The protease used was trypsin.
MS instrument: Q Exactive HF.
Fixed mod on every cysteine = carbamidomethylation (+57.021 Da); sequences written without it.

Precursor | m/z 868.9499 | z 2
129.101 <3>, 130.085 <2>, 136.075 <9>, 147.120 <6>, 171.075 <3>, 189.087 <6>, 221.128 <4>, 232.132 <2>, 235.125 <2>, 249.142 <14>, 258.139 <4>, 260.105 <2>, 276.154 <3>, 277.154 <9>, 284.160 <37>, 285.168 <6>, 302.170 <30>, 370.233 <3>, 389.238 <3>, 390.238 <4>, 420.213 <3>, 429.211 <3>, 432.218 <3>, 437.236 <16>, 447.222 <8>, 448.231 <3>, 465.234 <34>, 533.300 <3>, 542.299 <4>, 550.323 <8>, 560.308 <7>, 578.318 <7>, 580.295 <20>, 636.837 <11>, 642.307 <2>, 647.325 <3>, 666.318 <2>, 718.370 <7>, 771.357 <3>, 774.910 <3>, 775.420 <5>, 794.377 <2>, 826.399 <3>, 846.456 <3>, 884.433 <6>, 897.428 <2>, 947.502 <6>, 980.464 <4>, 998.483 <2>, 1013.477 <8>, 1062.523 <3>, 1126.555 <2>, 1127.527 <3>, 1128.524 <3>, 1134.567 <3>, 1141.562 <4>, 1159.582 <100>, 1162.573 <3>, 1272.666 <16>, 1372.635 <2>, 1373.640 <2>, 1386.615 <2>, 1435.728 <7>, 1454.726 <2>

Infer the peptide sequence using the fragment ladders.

The precursor is at m/z 868.9499, its charge is 2+, and its neutral mass is 1735.885 Da.

y series from the C-terminal end, starting value H2O + H+ (19.018):
y2 276.154: +257.136 = a gap, perhaps A + W, or E + K, or R + T
y3 389.238: +113.084 = L/I
y5 647.325: +258.087 = maybe E + E
y6 775.420: +128.095 = K
y7 846.456: +71.036 = A
y8 947.502: +101.046 = T
y9 1062.523: +115.021 = D
y10 1159.582: +97.059 = P
y11 1272.666: +113.084 = L/I
y12 1435.728: +163.062 = Y
Last y ion to MH+: 301.16 = unidentified residues

Stepping through the b ions from the N-terminus, beginning from a proton (1.007):
b2 189.087: +188.080 = a gap, perhaps G + M, or S + T
b3 302.170: +113.083 = L/I
b4 465.234: +163.064 = Y
b5 578.318: +113.084 = L/I

These singly charged ions give only part of the sequence: (188.080 Da)LYLPDTAK(258.087 Da)L(257.136 Da). L stands for leucine or isoleucine, which have the same mass.

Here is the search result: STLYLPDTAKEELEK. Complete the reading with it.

ST weighs 188.080, for the gap of 188.080.
EE weighs 258.085, for the gap of 258.087.
EK weighs 257.138, for the gap of 257.136.
Its calculated mass is 1735.888 Da, and the precursor gives 1735.885.

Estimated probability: 0.99
Annotation: y2 = 276.15 | y3 = 389.24 | y5 = 647.33 | y6 = 775.42 | y7 = 846.46 | y8 = 947.50 | y9 = 1062.52 | y10 = 1159.58 | y10(2+) = 580.30 | y11 = 1272.67 | y11(2+) = 636.84 | y12 = 1435.73 | y12(2+) = 718.37 | y13(2+) = 774.91 | b2 = 189.09 | b3 = 302.17 | b4 = 465.23 | b5 = 578.32 | y1-18 = 129.10 | y1-17 = 130.09 | y10-18 = 1141.56 | b2-18 = 171.08 | b3-18 = 284.16 | b4-18 = 447.22 | b5-18 = 560.31 | b12-17(2+) = 666.32 | a4 = 437.24 | a5 = 550.32 | int LY = 277.15 | int LYL = 390.24 | int PDTAKE = 642.31 | imm Y = 136.08